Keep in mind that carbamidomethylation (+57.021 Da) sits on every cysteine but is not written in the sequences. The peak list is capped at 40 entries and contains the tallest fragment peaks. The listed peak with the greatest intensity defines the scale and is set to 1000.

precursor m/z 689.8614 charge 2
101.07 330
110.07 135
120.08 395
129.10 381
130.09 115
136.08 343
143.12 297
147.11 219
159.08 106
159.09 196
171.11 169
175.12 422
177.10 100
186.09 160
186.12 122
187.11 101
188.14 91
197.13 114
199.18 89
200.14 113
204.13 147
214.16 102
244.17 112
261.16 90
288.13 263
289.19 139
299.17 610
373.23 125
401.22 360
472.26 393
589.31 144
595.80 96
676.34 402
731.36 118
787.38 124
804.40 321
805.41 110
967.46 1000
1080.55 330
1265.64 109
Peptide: LGQIYQSWLDR (prob. 99%)
Modified residues: none; Formula: C63H95N17O18; Mass error: +3.0 ppm; Intensity explained: 56%; Bond coverage: 8 of 10; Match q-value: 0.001; Observed mass: 1377.708 Da
Fragment assignments:
175.12  y1
589.31  y4
676.34  y5
804.40  y6
967.46  y7
1080.55  y8
1265.64  y10
171.11  b2
299.17  b3
787.38  y6-NH3
595.80  y9-H2O 2+
143.12  a2
186.09  GQ internal
101.07  imm Q
136.08  imm Y
159.09  imm W

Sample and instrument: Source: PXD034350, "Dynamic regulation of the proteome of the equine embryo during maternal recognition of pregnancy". The sample is from Equus caballus. Sample details: material: embryo (conceptus). Proteolysis was carried out with trypsin. Mass spectrometer: Q Exactive HF. Fragmentation method: HCD.